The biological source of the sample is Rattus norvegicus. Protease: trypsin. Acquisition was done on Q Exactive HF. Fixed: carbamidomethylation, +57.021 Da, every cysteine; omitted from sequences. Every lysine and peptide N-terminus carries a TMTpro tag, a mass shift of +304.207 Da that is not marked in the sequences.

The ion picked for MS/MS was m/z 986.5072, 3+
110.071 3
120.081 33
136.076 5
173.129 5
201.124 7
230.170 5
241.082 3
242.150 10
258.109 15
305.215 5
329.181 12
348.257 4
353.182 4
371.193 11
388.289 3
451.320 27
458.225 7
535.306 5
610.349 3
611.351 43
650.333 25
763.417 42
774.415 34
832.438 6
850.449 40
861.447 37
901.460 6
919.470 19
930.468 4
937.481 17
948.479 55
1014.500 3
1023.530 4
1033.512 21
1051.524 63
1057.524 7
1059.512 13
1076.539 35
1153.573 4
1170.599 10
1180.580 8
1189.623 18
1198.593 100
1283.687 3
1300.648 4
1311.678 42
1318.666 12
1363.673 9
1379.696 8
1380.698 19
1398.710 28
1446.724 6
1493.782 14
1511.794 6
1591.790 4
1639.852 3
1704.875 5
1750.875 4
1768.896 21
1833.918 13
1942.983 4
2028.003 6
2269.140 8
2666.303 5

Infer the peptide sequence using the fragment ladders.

Precursor at m/z 986.5072 and 3+, hence neutral mass 2956.500 Da.

Take water plus a proton (19.018) as the start and read the y series from the C-terminus:
y1 451.320: +432.302 = K(+304.21)
y2 611.351: +160.031 = C(+57.02)
y3 774.415: +163.064 = Y
y4 861.447: +87.032 = S
y5 948.479: +87.032 = S
y6 1076.539: +128.060 = Q
y7 1189.623: +113.084 = L/I
y8 1318.666: +129.043 = E
y9 1446.724: +128.058 = Q
From the final y ion to the full peptide (MH+): 1510.78 = an unread stretch

Start at 1.007 (a proton) and follow the b series from the N-terminus:
b2 535.306: +534.299 = a gap that fits E + T, or M + V, after taking off the terminal +304.21 (order open)
b3 650.333: +115.027 = D
b4 763.417: +113.084 = L/I
b5 850.449: +87.032 = S
b6 937.481: +87.032 = S
b7 1051.524: +114.043 = N
b8 1198.593: +147.069 = F
b9 1311.678: +113.085 = L/I
b10 1398.710: +87.032 = S
b11 1511.794: +113.084 = L/I
b12 1639.852: +128.058 = Q
b13 1768.896: +129.044 = E

From these steps alone: [534.299]DLSSNFLSLQELQSSYCK. Each L may be isoleucine.

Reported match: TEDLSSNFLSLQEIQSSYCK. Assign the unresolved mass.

534.299: [TMTpro]-TE, 534.297 by calculation
The whole peptide comes to 2956.498 Da, against 2956.500 measured.

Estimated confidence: 99%
Ion assignments: 451.32 y1, 611.35 y2, 774.42 y3, 861.45 y4, 948.48 y5, 1076.54 y6, 1189.62 y7, 1318.67 y8, 1446.72 y9, 535.31 b2, 650.33 b3, 763.42 b4, 850.45 b5, 937.48 b6, 1051.52 b7, 1198.59 b8, 1311.68 b9, 1398.71 b10, 1511.79 b11, 1639.85 b12, 1768.90 b13, 930.47 y5-H2O, 1059.51 y6-NH3, 1300.65 y8-H2O, 832.44 b5-H2O, 919.47 b6-H2O, 1033.51 b7-H2O, 1180.58 b8-H2O, 1380.70 b10-H2O, 1493.78 b11-H2O, 1750.88 b13-H2O, 1023.53 a7, 1170.60 a8, 1283.69 a9, 173.13 int. LS-CO, 201.12 int. LS, 242.15 int. LQ, 258.11 int. QE, 329.18 int. SLQ, 353.18 int. LQE-H2O, 371.19 int. LQE, 458.23 int. SLQE, 120.08 imm. F, 136.08 imm. Y, 305.22 cleaved tag